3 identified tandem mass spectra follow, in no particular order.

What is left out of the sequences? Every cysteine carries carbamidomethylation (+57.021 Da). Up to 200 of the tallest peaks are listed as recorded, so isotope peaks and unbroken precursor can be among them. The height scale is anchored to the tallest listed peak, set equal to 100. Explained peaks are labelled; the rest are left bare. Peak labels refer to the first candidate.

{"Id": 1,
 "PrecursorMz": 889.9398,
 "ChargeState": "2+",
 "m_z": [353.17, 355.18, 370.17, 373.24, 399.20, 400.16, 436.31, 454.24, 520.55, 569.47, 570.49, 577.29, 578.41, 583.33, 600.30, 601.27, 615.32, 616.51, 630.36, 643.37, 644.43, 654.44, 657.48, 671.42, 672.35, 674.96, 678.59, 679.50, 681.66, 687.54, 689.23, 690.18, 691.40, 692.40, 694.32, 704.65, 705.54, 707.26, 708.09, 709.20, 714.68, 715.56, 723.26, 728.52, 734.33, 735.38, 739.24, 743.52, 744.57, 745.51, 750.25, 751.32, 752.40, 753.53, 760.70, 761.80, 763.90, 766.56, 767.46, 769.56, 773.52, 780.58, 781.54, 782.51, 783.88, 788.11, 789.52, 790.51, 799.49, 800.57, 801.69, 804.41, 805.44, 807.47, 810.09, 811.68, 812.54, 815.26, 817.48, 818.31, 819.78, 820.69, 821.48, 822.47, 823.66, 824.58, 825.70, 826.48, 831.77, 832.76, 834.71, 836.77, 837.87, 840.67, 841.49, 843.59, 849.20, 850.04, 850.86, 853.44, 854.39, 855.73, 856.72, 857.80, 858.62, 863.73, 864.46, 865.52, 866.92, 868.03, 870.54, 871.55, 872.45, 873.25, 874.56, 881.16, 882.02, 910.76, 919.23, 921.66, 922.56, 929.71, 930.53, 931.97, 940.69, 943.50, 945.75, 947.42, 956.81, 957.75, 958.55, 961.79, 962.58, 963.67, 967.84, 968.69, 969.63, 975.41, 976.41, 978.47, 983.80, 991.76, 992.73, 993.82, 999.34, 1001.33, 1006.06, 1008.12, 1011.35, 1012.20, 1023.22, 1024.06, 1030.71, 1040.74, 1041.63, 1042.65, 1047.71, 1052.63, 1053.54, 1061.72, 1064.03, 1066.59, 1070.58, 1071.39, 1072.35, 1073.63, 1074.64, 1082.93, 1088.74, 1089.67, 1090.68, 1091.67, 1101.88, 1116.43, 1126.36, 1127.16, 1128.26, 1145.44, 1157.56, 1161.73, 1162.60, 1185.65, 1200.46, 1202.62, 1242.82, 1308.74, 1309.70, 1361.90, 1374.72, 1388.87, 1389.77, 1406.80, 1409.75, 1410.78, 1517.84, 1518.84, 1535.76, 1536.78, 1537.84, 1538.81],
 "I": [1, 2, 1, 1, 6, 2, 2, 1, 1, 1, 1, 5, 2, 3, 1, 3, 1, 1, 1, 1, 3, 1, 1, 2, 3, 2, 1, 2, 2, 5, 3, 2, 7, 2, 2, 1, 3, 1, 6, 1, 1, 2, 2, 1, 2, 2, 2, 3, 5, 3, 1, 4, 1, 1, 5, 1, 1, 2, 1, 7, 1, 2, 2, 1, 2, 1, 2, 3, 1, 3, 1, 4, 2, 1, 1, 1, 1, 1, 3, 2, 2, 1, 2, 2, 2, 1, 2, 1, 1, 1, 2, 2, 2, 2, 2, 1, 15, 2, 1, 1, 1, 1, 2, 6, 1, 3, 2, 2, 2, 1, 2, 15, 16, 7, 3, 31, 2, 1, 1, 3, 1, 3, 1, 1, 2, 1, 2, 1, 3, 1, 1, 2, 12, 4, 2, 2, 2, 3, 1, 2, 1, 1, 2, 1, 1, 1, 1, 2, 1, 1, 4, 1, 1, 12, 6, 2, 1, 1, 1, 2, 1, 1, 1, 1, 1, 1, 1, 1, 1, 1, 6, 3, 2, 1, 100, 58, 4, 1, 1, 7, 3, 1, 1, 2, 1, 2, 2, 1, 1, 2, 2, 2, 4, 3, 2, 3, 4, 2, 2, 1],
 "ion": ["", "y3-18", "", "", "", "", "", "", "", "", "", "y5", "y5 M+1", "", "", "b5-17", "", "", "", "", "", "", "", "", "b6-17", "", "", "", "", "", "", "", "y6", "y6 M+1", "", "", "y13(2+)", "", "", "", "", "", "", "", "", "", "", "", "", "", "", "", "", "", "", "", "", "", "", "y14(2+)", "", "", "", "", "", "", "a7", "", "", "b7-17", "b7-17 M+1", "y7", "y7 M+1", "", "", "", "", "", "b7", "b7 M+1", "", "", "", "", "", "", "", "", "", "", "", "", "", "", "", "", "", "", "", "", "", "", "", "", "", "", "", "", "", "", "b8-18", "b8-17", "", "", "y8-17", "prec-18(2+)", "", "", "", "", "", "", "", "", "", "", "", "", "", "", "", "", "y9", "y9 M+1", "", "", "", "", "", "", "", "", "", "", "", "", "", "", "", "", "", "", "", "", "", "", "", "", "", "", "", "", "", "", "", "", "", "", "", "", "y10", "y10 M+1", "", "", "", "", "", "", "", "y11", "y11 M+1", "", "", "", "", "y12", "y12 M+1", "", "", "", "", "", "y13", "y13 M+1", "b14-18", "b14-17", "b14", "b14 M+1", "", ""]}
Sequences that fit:
1) QIQTM(+15.99)AQASLNGFEPK (near certain, 99%)
Precursor mass error: -1.0 ppm

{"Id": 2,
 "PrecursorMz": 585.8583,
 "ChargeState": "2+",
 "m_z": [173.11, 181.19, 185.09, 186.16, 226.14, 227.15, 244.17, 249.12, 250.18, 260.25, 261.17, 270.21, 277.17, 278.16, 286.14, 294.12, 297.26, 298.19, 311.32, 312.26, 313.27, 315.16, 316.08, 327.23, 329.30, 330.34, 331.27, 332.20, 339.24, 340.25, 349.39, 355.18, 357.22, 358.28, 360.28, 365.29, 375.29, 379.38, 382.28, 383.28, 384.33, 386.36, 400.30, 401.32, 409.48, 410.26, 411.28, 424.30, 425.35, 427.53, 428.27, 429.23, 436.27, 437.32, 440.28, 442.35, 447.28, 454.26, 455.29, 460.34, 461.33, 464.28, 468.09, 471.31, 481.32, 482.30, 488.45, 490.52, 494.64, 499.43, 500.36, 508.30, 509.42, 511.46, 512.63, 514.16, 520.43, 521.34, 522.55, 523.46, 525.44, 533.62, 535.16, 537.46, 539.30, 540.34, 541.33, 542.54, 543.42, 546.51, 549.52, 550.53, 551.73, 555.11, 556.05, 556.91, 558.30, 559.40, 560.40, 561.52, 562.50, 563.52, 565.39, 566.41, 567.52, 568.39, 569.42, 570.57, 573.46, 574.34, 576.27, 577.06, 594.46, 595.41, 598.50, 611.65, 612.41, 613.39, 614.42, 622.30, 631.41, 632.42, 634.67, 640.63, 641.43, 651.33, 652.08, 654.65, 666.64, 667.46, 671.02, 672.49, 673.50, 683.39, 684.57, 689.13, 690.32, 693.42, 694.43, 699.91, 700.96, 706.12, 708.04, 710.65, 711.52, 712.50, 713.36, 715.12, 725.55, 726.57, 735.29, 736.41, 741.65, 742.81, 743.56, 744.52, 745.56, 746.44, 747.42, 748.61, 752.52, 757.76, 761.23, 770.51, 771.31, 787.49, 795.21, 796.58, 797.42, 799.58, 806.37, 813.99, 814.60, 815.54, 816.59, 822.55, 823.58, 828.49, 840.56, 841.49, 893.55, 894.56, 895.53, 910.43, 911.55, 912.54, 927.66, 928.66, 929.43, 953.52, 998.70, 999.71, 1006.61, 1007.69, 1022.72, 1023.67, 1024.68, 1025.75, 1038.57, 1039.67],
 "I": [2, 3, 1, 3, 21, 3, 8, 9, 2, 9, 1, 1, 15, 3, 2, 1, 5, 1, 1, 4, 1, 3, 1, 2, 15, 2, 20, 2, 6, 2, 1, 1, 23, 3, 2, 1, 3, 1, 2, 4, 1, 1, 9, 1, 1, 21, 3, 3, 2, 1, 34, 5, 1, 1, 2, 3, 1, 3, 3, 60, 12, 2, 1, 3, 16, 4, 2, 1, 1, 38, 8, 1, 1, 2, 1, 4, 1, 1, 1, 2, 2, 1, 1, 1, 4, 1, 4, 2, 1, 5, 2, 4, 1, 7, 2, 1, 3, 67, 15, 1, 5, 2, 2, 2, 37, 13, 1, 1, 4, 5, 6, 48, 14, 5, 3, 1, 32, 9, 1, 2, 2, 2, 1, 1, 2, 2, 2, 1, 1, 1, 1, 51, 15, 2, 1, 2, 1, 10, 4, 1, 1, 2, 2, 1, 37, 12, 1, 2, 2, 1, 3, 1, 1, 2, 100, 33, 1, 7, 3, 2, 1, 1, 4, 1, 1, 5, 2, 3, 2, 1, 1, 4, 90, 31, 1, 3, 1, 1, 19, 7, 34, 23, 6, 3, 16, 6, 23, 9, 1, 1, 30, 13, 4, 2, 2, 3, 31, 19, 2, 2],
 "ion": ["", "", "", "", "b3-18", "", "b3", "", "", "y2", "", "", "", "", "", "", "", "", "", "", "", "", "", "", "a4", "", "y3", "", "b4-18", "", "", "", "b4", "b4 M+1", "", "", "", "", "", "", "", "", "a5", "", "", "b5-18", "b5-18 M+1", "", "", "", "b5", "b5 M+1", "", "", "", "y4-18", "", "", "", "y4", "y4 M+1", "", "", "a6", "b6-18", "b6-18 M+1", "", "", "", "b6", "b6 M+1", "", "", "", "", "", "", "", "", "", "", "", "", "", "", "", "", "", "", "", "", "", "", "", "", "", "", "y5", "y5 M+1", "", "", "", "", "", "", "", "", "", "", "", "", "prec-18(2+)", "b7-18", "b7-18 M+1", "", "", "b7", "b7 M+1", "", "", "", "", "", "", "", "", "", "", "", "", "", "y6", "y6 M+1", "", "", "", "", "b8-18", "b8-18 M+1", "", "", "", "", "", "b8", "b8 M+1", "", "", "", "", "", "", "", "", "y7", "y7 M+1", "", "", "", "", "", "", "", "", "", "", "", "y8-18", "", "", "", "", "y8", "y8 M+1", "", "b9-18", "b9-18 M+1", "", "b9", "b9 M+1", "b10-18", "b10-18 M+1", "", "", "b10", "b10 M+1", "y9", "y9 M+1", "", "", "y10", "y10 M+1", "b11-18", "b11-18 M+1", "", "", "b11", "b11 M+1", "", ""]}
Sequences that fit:
1) ATALAALVEALK (near certain, 99%)
Precursor mass error: +0.1 ppm

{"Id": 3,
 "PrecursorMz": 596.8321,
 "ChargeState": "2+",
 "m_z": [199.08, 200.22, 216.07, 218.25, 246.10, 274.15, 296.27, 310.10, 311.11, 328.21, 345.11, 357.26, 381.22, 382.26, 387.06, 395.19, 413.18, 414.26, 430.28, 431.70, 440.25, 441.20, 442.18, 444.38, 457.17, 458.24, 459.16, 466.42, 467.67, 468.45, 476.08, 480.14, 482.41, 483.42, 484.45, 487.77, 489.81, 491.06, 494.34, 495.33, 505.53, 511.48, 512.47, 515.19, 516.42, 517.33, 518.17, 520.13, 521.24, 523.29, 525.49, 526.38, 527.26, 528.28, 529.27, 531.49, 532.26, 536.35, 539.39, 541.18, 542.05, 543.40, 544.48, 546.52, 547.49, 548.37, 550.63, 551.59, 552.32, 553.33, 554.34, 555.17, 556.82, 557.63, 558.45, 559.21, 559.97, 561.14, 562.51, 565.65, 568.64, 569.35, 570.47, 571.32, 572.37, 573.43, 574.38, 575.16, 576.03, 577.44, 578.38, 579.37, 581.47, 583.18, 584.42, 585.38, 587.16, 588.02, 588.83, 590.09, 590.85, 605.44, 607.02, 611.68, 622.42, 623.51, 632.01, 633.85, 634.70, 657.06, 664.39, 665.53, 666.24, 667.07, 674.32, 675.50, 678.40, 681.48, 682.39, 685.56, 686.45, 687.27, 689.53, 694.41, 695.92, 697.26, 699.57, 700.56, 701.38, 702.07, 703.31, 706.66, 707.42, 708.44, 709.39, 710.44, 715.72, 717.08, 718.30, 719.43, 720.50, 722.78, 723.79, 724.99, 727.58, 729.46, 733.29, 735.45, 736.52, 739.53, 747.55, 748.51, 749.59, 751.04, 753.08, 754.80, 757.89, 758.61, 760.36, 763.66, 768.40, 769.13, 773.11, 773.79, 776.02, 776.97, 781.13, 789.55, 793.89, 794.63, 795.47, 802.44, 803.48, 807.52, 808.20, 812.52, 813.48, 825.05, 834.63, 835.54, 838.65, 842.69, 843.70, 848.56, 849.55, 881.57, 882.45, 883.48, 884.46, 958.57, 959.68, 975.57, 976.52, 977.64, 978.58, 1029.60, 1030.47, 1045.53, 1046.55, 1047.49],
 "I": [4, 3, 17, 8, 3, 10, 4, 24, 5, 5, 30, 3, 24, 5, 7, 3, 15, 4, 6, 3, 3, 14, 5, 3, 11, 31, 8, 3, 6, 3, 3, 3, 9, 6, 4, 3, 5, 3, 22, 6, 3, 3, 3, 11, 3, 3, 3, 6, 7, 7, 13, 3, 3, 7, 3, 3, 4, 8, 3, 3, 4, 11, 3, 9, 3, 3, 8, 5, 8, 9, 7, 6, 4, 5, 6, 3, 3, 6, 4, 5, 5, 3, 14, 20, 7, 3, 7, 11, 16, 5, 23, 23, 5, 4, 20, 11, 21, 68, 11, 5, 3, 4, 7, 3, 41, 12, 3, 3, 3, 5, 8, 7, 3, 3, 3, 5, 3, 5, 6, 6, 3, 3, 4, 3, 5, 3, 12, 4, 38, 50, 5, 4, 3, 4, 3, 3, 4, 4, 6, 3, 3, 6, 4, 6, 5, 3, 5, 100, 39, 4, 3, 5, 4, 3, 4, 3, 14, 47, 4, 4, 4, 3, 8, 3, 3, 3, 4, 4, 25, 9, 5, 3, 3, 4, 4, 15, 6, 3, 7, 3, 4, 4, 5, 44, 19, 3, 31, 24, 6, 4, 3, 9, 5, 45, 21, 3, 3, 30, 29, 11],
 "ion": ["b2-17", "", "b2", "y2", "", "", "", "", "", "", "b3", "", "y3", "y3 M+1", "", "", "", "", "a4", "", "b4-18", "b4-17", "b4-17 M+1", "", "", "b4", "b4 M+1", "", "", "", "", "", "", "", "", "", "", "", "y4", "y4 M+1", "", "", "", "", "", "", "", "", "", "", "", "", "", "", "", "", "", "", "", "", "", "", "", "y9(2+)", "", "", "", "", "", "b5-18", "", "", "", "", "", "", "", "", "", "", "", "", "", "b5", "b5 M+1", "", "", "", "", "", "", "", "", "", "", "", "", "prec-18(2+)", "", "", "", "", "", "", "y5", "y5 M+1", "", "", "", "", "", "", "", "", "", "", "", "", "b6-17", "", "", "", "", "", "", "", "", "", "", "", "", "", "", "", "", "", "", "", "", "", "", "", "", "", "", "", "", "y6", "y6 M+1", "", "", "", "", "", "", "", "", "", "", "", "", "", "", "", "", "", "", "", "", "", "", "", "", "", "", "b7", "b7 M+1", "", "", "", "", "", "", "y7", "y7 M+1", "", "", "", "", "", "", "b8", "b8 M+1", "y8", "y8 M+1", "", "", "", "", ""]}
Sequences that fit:
1) TNEILQIYAK (near certain, 99%)
Precursor mass error: -0.2 ppm

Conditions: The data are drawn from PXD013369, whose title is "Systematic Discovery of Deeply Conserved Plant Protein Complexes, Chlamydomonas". The sample under study is from Chlamydomonas reinhardtii. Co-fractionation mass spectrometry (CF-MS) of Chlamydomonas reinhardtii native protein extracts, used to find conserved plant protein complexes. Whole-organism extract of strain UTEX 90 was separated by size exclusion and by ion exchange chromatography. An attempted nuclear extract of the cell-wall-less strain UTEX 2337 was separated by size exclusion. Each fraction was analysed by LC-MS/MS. The sample: run type: fraction series; strain: UTEX 2337 (cell wall-less); material: whole cells; extract: nuclear extract (CelLytic PN kit); method: size exclusion fractionation (BioSep-SEC-s4000), Orbitrap Fusion; fraction: 27. Proteins were cut into peptides with trypsin. The fragment scans are low resolution (about ±0.5 m/z).